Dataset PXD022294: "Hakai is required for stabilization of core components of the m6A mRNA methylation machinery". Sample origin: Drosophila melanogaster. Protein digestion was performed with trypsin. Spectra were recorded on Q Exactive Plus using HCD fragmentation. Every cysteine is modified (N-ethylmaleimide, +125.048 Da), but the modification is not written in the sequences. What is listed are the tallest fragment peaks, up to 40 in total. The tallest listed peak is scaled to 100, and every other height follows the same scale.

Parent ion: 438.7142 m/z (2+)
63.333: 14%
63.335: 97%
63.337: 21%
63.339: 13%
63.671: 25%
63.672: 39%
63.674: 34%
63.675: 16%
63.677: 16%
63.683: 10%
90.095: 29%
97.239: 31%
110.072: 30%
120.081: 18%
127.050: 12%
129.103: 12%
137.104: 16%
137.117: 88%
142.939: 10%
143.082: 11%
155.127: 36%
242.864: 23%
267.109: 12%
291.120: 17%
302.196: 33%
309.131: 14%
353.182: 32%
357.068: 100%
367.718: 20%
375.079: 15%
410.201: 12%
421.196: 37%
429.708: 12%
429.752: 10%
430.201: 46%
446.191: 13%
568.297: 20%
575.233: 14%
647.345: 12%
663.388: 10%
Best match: GNHHEFK[Label:13C(6)15N(2)] (almost certain)
Elemental formula: C32[13C]6H53N11[15N]2O11 | Theoretical neutral mass: 875.4129 Da | Precursor error: +1.0 ppm | Explained intensity: 37% | Backbone bonds with an ion: 6 of 6 | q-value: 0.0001 | Protein's organism: Drosophila melanogaster | Residues whose order the peaks leave open: none
Peak identities:
155.127 → y1
302.196 → y2
568.297 → y4
353.182 → y5++
410.201 → y6++
309.131 → b3
446.191 → b4
575.233 → b5
137.117 → y1-H2O
291.120 → b3-H2O
429.708 → p-H2O++
430.201 → p-NH3++
110.072 → H immonium
120.081 → F immonium